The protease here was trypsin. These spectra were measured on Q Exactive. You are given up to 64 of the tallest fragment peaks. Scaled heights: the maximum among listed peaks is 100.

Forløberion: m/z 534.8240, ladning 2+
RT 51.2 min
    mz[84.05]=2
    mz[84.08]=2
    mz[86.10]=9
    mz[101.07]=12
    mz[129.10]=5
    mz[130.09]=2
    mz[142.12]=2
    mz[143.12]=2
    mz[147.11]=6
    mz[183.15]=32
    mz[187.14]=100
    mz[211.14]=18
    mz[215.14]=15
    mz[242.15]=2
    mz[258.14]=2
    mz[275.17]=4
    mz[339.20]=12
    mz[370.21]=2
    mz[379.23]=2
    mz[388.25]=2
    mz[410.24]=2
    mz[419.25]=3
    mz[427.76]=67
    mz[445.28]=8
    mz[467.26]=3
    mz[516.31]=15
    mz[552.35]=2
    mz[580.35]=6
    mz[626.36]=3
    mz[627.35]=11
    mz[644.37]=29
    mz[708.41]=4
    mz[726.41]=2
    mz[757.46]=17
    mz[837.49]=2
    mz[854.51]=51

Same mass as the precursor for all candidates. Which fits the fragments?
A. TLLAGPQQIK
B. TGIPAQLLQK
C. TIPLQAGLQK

Select C (TIPLQAGLQK). Number of matched b and y ions: 6 for A, 3 for B and 11 for C.

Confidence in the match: confident
Peak annotations: a2 = 187.14, y8++ = 427.76, y8 = 854.51, internal IP-CO = 183.15, y6 = 644.37, internal IP = 211.14, y7 = 757.46, b2 = 215.14, y5 = 516.31, internal PLQ = 339.20, Q immonium = 101.07, y6-NH3 = 627.35, L/I immonium = 86.10, y4 = 445.28, y1 = 147.11, internal PLQAGL = 580.35, y1-H2O = 129.10, y2 = 275.17, internal PLQAG = 467.26, y8-NH3++ = 419.25, Q-NH3 immonium = 84.05, internal LQAG = 370.21, internal PLQA = 410.24, y2-NH3 = 258.14, y7++ = 379.23, y8-NH3 = 837.49, y1-NH3 = 130.09, internal LQ = 242.15, K-NH3 immonium = 84.08, y3 = 388.25